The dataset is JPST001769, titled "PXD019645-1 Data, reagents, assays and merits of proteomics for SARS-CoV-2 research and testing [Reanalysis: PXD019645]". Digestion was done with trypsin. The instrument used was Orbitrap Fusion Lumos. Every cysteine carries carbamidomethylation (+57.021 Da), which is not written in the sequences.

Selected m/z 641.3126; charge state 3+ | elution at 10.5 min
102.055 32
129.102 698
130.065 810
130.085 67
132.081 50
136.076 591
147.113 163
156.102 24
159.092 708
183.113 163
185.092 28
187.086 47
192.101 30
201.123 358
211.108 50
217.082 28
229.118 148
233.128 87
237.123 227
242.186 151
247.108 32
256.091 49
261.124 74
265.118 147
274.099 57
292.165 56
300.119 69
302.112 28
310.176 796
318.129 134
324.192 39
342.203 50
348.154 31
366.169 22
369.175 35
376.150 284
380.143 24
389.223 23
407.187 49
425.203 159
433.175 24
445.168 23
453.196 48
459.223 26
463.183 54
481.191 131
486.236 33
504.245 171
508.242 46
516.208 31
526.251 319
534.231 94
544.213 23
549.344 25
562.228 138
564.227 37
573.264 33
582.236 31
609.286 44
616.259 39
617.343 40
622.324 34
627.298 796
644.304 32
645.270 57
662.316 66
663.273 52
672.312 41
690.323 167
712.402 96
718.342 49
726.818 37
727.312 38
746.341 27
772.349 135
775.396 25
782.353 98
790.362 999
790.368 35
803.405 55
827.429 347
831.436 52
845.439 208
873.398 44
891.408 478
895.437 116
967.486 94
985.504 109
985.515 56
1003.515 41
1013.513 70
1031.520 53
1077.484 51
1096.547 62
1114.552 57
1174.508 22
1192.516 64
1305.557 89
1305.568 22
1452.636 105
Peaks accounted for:
m/z 102.055: a1
m/z 129.102: y1-H2O
m/z 130.085: y1-NH3
m/z 136.076: Imm-Y
m/z 147.113: y1
m/z 159.092: Imm-W
m/z 201.123: a2
m/z 211.108: b2-H2O
m/z 217.082: internal-TD
m/z 229.118: b2
m/z 233.128: internal-PY-CO
m/z 237.123: internal-TY-CO
m/z 242.186: internal-IK
m/z 247.108: internal-TY-H2O
m/z 261.124: internal-PY
m/z 265.118: internal-TY
m/z 292.165: y2-H2O
m/z 300.119: internal-TTD-H2O
m/z 302.112: internal-DW
m/z 310.176: y2
m/z 318.129: internal-TTD
m/z 324.192: b3-H2O
m/z 342.203: b3
m/z 348.154: internal-TYT-H2O
m/z 366.169: internal-TYT
m/z 376.150: internal-PYD
m/z 380.143: internal-TDY
m/z 407.187: y3-H2O
m/z 425.203: y3
m/z 481.191: internal-YTTD
m/z 504.245: internal-KPYD
m/z 508.242: y4-H2O
m/z 526.251: y4
m/z 549.344: b5-H2O
m/z 562.228: internal-PYDW
m/z 609.286: y5-H2O
m/z 627.298: y5
m/z 663.273: internal-PYDWT
m/z 690.323: b11-NH3^2
m/z 712.402: b6-H2O
m/z 726.818: y11^2
m/z 772.349: y6-H2O
m/z 782.353: y12-NH3^2
m/z 790.362: y6
m/z 827.429: b7-H2O
m/z 845.439: b7
m/z 873.398: y7-H2O
m/z 891.408: y7
m/z 1013.513: b8-H2O
m/z 1031.520: b8
m/z 1077.484: y8
m/z 1114.552: b9-H2O
m/z 1174.508: y9-H2O
m/z 1192.516: y9
m/z 1452.636: y11
Candidate peptides:
#1 EVIKPYDWTYTTDYK (0.99)
Modified residues: none
Molecular formula: C91H128N18O28
Share of listed intensity explained: 77%
Cleavages seen: 12 of 14
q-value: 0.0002
Measured neutral mass: 1920.916 Da